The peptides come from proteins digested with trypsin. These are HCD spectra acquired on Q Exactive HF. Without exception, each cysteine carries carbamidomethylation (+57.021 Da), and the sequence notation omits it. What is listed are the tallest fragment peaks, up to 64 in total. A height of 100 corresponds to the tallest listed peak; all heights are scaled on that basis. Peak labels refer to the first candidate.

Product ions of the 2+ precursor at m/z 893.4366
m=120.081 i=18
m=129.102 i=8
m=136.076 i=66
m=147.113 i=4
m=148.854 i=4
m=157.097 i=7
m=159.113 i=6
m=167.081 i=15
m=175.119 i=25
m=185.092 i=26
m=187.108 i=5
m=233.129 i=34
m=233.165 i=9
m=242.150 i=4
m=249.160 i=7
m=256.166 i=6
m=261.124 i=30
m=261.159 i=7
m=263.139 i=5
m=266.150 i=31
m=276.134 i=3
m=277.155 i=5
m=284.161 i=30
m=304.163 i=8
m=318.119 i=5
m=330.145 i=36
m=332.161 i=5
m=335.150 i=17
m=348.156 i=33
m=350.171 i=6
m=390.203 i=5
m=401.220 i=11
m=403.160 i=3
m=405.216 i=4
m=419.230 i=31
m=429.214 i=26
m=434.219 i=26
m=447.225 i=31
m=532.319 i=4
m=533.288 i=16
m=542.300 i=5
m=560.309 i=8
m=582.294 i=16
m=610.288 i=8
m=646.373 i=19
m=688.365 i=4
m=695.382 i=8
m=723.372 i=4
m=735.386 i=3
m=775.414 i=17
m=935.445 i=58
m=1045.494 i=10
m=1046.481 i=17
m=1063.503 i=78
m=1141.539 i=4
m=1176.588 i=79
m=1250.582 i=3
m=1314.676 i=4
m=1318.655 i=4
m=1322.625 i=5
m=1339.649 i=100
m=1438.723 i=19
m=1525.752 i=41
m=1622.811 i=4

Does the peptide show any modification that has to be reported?
Nope.

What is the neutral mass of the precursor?
1784.859 Da, the result of (m/z minus 1.00728) times 2.

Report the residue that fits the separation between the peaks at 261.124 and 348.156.
The gap amounts to 87.032; the matching residue is serine (S) at residue mass 87.032.

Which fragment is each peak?
y1: 175.119
y2: 335.150
y3: 434.219
y4: 533.288
y5: 646.373
y6: 775.414
y7: 935.445
y8: 1063.503
y9: 1176.588
y10: 1339.649
y11: 1438.723
y12: 1525.752
y13: 1622.811
b2: 261.124
b3: 348.156
b4: 447.225
b5: 610.288
b6: 723.372
y2-NH3: 318.119
y8-H2O: 1045.494
y8-NH3: 1046.481
y10-NH3: 1322.625
b3-H2O: 330.145
b4-H2O: 429.214
a2: 233.129
a4: 419.230
a5: 582.294
a6: 695.382
int. PS-CO: 157.097
int. SV-CO: 159.113
int. PS-H2O: 167.081
int. PS: 185.092
int. SV: 187.108
int. LQ: 242.150
int. YL-CO: 249.160
int. VY: 263.139
int. PSV-H2O: 266.150
int. YL: 277.155
int. PSV: 284.161
int. SVY-H2O: 332.161
int. SVY: 350.171
int. YLQ: 405.216
int. PSVYL: 560.309
int. PSVYLQ: 688.365
immonium Y: 136.076

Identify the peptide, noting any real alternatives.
{"YPSVYLQCELVVCR": 0.99}

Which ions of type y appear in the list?
y1, y2, y3, y4, y5, y6, y7, y8, y9, y10, y11, y12 and y13.

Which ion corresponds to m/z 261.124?
Identity of m/z 261.124: b2 - the first 2 residues (YP), charge 1+.

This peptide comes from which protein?
Scavenger receptor cysteine-rich domain-containing protein DMBT1 (A0A8V0XCF9), residues 1255 to 1268 (other genes whose proteins hold it: 1).

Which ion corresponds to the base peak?
The signal at m/z 1339.649 is annotated y10: the last 10 residues (YLQCELVVCR), charge 1+.